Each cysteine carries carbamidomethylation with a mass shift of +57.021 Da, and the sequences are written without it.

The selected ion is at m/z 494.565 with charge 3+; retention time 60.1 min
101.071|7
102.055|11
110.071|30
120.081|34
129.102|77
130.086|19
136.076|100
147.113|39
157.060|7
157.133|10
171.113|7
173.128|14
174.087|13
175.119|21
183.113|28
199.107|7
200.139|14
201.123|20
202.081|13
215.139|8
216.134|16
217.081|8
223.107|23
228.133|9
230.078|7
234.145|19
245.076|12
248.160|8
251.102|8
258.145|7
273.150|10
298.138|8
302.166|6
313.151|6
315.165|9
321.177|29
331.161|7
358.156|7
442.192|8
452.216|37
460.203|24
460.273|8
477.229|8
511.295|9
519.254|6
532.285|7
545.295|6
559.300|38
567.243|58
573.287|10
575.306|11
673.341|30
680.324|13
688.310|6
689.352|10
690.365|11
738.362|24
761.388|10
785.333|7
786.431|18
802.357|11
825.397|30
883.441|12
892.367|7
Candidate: SKDEIDNLDMSSK
Assignment confidence: 99%
Could also be: none
Calculated monoisotopic mass: 1480.6715 Da
Intensity explained: 38%
Cleavages seen: 11 of 12
Protein: ATP-dependent translocase ABCB1 (Abcb1a, P21447)
Residues: 640-652
Protein's organism: Mus musculus
Observed mass: 1480.673 Da
Residues whose order the peaks leave open: S1-K2
Ions assigned:
147.113: y1
234.145: y2
321.177: y3
452.216: y4
567.243: y5
680.324: y6
216.134: b2
331.161: b3
460.203: b4
573.287: b5
688.310: b6
802.357: b7
129.102: y1-H2O
130.086: y1-NH3
892.367: y8-NH3
199.107: b2-NH3
313.151: b3-H2O
442.192: b4-H2O
785.333: b7-NH3
545.295: a5
102.055: immonium E
Probably mixed in: YSYDALEK (2+, m/z 494.73): b2 251.102, y4 460.273, y5 575.306, y6 738.362, y7 825.397

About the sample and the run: Species of origin: Mus musculus. Digestion: trypsin.